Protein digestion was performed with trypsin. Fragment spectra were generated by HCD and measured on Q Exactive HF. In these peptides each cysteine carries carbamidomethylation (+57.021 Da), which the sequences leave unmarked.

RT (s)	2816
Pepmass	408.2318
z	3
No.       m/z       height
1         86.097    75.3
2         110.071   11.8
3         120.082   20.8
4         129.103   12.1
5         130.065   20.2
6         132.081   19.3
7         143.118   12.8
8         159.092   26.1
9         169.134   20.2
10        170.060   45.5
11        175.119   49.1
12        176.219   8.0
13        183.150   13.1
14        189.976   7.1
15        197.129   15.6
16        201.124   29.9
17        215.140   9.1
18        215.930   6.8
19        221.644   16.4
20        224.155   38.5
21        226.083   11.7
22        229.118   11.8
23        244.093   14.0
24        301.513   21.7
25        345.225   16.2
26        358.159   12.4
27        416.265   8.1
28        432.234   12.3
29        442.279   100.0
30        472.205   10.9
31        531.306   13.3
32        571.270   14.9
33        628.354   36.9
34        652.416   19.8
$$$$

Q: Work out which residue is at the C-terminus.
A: Arginine, i.e. R.

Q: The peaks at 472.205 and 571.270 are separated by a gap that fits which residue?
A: Observed difference: 99.065. Matching residue: valine (V). Residue mass: 99.068.

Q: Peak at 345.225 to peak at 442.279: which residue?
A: The gap equals 97.054 and corresponds to proline (P), which has a residue mass of 97.053.

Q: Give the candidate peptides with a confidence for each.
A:
#1 DLENVPLPVAR [0.99]

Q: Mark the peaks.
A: 175.119 = y1 | 345.225 = y3 | 442.279 = y4 | 221.644 = y4 2+ | 652.416 = y6 | 229.118 = b2 | 358.159 = b3 | 472.205 = b4 | 571.270 = b5 | 201.124 = a2 | 169.134 = internal-VP-CO | 197.129 = internal-VP | 226.083 = internal-EN-H2O | 244.093 = internal-EN | 86.097 = immonium L/I

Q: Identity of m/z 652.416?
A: That peak, m/z 652.416, is y6: the last 6 residues (PLPVAR), charge 1+.

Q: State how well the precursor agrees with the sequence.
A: Calculated m/z 408.2312 implies an error of +1.5 ppm.

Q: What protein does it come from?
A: Mannose-1-phosphate guanyltransferase (OGH68_05600, A0ABY6IHB4), residues 188 to 198.